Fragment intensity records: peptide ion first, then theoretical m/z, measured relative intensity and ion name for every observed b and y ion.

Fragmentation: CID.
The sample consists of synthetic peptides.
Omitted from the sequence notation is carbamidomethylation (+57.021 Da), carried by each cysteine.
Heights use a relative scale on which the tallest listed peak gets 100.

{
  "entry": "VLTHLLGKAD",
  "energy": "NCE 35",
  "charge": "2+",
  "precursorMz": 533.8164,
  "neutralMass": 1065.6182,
  "mz": [205.0819,213.1598,252.1448,308.6869,314.2074,333.1768,339.2209,367.7316,377.2163,390.1983,427.7402,431.7791,451.2664,467.2976,484.2822,503.2824,564.3504,616.3665,677.4344,734.4559,753.4254,854.4730,862.5509,933.5880,967.5571],
  "I": [11,15,1,3,11,9,4,1,30,42,96,30,16,100,36,66,36,47,47,22,32,47,30,3,1],
  "annotation": ["y2","b2","y5^2","y6^2","b3","y3","b6^2","b7^2","y7^2","y4","y8^2","b8^2","b4","b9^2","y9^2","y5","b5","y6","b6","b7","y7","y8","b8","b9","y9"]
}

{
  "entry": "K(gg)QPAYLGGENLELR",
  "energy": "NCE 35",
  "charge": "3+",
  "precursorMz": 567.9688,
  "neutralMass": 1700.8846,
  "mz": [175.1190,186.1055,209.1264,234.6319,270.1505,288.2030,322.6899,351.6821,371.2037,387.2112,408.2242,415.7220,417.2456,436.7349,444.2327,465.2456,468.2565,500.7747,529.7669,530.3297,539.2936,582.3064,586.7884,617.8250,643.3304,644.3726,666.3513,702.3569,707.8517,730.3806,764.3937,773.4152,815.4410,830.4366,872.4625,887.4581,929.4839,1000.5422,1058.5265],
  "I": [10,3,1,3,4,33,10,10,46,16,63,25,56,55,44,34,29,44,89,92,59,15,40,10,64,69,100,38,31,32,46,17,45,25,22,47,4,1,2],
  "annotation": ["y1","b2^2","y3^2","b3^2","b4^2","y2","y5^2","b5^2","b2","y6^2","b6^2","y7^2","y3","b7^2","y8^2","b8^2","b3","y9^2","b9^2","y4","b4","y10^2","b10^2","y11^2","b11^2","y5","y12^2","b5","b12^2","y13^2","b13^2","y6","b6","y7","b7","y8","b8","y9","b9"]
}

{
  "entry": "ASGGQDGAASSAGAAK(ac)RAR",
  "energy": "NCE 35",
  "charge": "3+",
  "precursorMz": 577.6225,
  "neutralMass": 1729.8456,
  "mz": [273.1194,357.7221,401.1779,465.2674,516.2049,544.3020,608.3312,644.2634,665.8447,715.3005,729.8740,758.3848,778.8742,786.8955,830.4115],
  "I": [2,3,5,2,5,25,28,1,69,1,18,20,6,100,6],
  "annotation": ["b4","y6^2","b5","y9^2","b6","y11^2","y13^2","b8","y14^2","b9","y15^2","y16^2","b18^2","y17^2","y18^2"]
}

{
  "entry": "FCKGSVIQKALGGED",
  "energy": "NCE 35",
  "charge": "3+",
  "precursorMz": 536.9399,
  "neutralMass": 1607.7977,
  "mz": [308.1064,320.1089,377.1303,396.7073,409.2061,436.2013,460.7366,465.7482,490.2144,493.2228,515.2824,524.7841,560.3026,561.2515,616.8446,645.3553,651.3566,673.8661,679.3232,689.3464,731.3719,738.3874,792.4073,817.4050,920.4658,930.4891],
  "I": [2,1,6,6,3,2,4,5,3,29,7,7,4,4,41,12,4,11,9,10,3,100,5,10,3,1],
  "annotation": ["b2","y3","y4","b7^2","y8^2","b3","b8^2","y9^2","y5","b4","y10^2","b9^2","b10^2","y6","b11^2","b12^2","y13^2","b13^2","b6","y7","y14^2","b14^2","b7","y8","b8","y9"]
}

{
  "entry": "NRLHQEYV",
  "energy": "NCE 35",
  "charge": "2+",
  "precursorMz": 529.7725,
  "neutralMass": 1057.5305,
  "mz": [271.1513,281.1496,325.1801,384.2354,389.7014,410.1922,471.2330,472.7511,521.2943,538.2507,649.3528,675.3097,778.3954,788.3937],
  "I": [5,8,6,6,38,2,92,3,100,2,16,6,12,5],
  "annotation": ["b2","y2","b5^2","b3","b6^2","y3","b7^2","y7^2","b4","y4","b5","y5","b6","y6"]
}

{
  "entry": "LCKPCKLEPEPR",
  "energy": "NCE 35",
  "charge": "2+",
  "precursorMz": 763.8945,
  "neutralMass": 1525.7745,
  "mz": [272.1717,274.1220,402.2169,498.2671,499.2697,515.2646,563.7910,627.3097,628.3123,707.3525,740.3937,787.3953,868.4887,900.4794,1028.5193,1029.5220,1125.5721,1126.5747,1253.6671,1255.6173],
  "I": [35,10,2,41,10,1,6,44,5,9,12,3,5,7,4,36,100,48,6,36],
  "annotation": ["y2","b2","b3","y4","b4","b8^2","b9^2","y5","b10^2","y11^2","y6","b6","y7","b7","y8","b8","y9","b9","y10","b10"]
}

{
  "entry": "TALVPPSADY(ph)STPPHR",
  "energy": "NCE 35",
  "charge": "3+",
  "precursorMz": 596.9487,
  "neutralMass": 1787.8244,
  "mz": [173.0921,286.1761,385.2445,469.2000,506.2834,579.3501,654.2744,702.8008,752.3350,808.8771,844.3956],
  "I": [1,10,10,6,2,4,2,100,13,37,1],
  "annotation": ["b2","b3","b4","y7^2","y4","b6","y11^2","y12^2","y13^2","y14^2","y15^2"]
}

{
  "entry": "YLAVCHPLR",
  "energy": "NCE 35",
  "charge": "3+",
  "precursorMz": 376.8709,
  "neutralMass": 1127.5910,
  "mz": [277.1547,341.6763,348.1918,385.2558,391.2105,426.7291,483.2711,522.3147,682.3453],
  "I": [19,4,2,2,6,100,14,2,1],
  "annotation": ["b2","y5^2","b3","y3","y6^2","y7^2","y8^2","y4","y5"]
}

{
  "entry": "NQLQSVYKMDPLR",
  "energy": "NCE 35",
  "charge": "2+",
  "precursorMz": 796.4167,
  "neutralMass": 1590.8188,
  "mz": [243.1088,288.2030,356.1928,380.2127,385.2558,481.2587,484.2514,500.2827,511.2786,546.7789,571.2834,604.2924,618.8239,631.3232,652.8188,670.3519,675.3659,709.3608,739.3952,759.4182,833.4152,922.4815,961.5101,1021.5499,1092.5507,1108.5819,1207.5776,1236.6405,1349.7246,1417.7144],
  "I": [7,1,9,1,70,3,3,8,2,3,4,4,5,15,14,6,26,4,17,17,4,31,2,9,9,28,100,15,11,4],
  "annotation": ["b2","y2","b3","y6^2","y3","b8^2","b4","y4","y8^2","b9^2","b5","b10^2","y10^2","y5","b11^2","b6","y11^2","b12^2","y12^2","y6","b7","y7","b8","y8","b9","y9","b10","y10","y11","b12"]
}